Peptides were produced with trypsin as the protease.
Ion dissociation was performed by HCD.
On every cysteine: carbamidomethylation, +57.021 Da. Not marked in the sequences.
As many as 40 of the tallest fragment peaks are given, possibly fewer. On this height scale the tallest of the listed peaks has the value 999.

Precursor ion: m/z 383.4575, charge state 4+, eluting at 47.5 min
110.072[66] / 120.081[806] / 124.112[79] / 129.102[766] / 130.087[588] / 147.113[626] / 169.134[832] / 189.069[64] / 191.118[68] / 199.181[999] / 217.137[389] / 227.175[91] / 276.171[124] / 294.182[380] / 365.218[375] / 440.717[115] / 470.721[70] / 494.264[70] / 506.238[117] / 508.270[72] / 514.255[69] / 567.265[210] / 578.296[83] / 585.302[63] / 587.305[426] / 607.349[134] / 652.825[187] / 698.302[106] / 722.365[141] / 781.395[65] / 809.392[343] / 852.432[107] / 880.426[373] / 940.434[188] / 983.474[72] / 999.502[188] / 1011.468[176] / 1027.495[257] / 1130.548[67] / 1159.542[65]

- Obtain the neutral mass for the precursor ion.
  A neutral mass of 1529.801 Da follows from (m/z − 1.00728) × 4.

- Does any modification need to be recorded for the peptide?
  No, nothing to report.

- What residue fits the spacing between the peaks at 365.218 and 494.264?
  Taking the difference yields 129.046, in agreement with glutamate (E), residue mass 129.043.

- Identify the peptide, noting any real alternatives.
  1) LIMGTHRDLEAFK, secure, 99%

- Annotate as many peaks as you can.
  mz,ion
110.07,imm H
120.08,imm F
129.10,y1-H2O
130.09,y1-NH3
147.11,y1
189.07,internal MG
199.18,a2
227.18,b2
276.17,y2-H2O
294.18,y2
365.22,y3
494.26,y4
508.27,y8(2+)
578.30,y10-H2O(2+)
587.31,y10(2+)
607.35,y5
652.83,y11(2+)

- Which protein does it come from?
  Break repair meiotic recombinase recruitment factor 1 (BRME1, Q0VDD7), residues 621 to 633.